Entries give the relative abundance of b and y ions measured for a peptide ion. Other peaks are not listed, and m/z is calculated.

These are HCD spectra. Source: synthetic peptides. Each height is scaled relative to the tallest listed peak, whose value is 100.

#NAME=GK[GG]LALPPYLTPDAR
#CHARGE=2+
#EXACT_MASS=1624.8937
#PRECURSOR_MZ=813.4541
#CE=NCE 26
246.156 / 4 "y2"
300.167 / 5 "b2"
413.251 / 9 "b3"
458.236 / 4 "y4"
484.288 / 11 "b4"
515.272 / 7 "y9^2"
559.283 / 2 "y5"
597.372 / 47 "b5"
694.425 / 2 "b6"
932.484 / 5 "y8"
1029.536 / 100 "y9"
1067.625 / 2 "b9"
1142.620 / 11 "y10"
1168.672 / 3 "b10"
1213.658 / 14 "y11"
1326.742 / 9 "y12"
$$$$

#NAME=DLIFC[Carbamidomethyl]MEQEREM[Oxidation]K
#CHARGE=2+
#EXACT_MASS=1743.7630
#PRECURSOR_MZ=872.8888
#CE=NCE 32
147.113 / 6 "y1"
229.118 / 100 "b2"
294.148 / 10 "y2"
342.202 / 62 "b3"
489.271 / 9 "b4"
579.292 / 13 "y4"
628.757 / 19 "y9^2"
649.301 / 5 "b5"
702.291 / 39 "y10^2"
708.334 / 11 "y5"
758.833 / 21 "y11^2"
815.375 / 5 "y12^2"
836.393 / 17 "y6"
965.436 / 25 "y7"
1096.476 / 32 "y8"
1256.507 / 42 "y9"
1322.587 / 9 "b10"
1403.575 / 40 "y10"
1451.629 / 6 "b11"
1516.659 / 2 "y11"
$$$$

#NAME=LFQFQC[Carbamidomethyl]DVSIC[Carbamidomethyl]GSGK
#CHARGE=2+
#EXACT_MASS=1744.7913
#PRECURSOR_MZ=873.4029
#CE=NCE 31
147.113 / 19 "y1"
204.134 / 18 "y2"
261.160 / 39 "b2"
291.166 / 14 "y3"
348.188 / 38 "y4"
389.218 / 55 "b3"
508.218 / 100 "y5"
536.287 / 10 "b4"
621.302 / 31 "y6"
664.345 / 4 "b5"
708.334 / 93 "y7"
807.403 / 36 "y8"
922.430 / 30 "y9"
1082.460 / 69 "y10"
1210.519 / 28 "y11"
1357.588 / 45 "y12"
$$$$

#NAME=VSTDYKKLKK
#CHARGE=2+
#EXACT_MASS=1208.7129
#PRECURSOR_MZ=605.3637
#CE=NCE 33
147.113 / 73 "y1"
187.108 / 44 "b2"
275.208 / 22 "y2"
388.292 / 15 "y3"
404.276 / 11 "y6^2"
512.313 / 39 "y8^2"
516.387 / 21 "y4"
532.311 / 20 "b9^2"
555.830 / 100 "y9^2"
644.482 / 23 "y5"
807.545 / 38 "y6"
822.436 / 8 "b7"
922.572 / 29 "y7"
935.520 / 22 "b8"
1023.620 / 39 "y8"
1063.615 / 8 "b9"
1110.652 / 33 "y9"
$$$$

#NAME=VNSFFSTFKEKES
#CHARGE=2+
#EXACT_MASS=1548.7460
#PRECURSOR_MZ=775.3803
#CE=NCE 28
106.050 / 2 "y1"
214.119 / 82 "b2"
301.151 / 69 "b3"
363.187 / 30 "y3"
448.219 / 14 "b4"
492.230 / 19 "y4"
551.774 / 13 "y9^2"
595.287 / 13 "b5"
620.325 / 27 "y5"
625.309 / 14 "y10^2"
658.338 / 10 "b11^2"
668.825 / 70 "y11^2"
682.320 / 6 "b6"
722.859 / 100 "b12^2"
725.846 / 54 "y12^2"
767.393 / 38 "y6"
868.441 / 40 "y7"
955.473 / 79 "y8"
1102.542 / 100 "y9"
1187.573 / 21 "b10"
1249.610 / 35 "y10"
1315.668 / 11 "b11"
1336.642 / 51 "y11"
1450.685 / 9 "y12"
$$$$

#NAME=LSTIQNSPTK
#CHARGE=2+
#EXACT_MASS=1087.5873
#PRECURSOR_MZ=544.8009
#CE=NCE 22
147.113 / 6 "y1"
201.123 / 57 "b2"
248.160 / 4 "y2"
302.171 / 16 "b3"
337.677 / 4 "y6^2"
345.213 / 23 "y3"
394.219 / 9 "y7^2"
415.255 / 16 "b4"
432.245 / 21 "y4"
444.743 / 79 "y8^2"
488.259 / 25 "y9^2"
543.314 / 9 "b5"
546.288 / 43 "y5"
674.347 / 100 "y6"
744.389 / 4 "b7"
787.431 / 38 "y7"
888.479 / 68 "y8"
942.489 / 3 "b9"
975.511 / 31 "y9"
$$$$

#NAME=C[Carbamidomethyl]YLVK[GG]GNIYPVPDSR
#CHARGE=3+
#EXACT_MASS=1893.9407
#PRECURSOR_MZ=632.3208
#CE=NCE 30
175.119 / 2 "y1"
237.619 / 2 "y4^2"
262.151 / 24 "y2"
324.101 / 16 "b2"
335.680 / 5 "y6^2"
417.211 / 4 "y7^2"
437.185 / 17 "b3"
474.231 / 27 "y4"
475.232 / 7 "b7^2"
531.774 / 3 "b8^2"
536.254 / 6 "b4"
573.299 / 5 "y5"
613.305 / 2 "b9^2"
670.352 / 100 "y6"
680.354 / 1 "y11^2"
729.889 / 1 "y12^2"
778.392 / 2 "b5"
833.415 / 16 "y7"
835.413 / 2 "b6"
949.456 / 3 "b7"
1062.540 / 5 "b8"
1117.564 / 2 "y10"
1225.603 / 1 "b9"
$$$$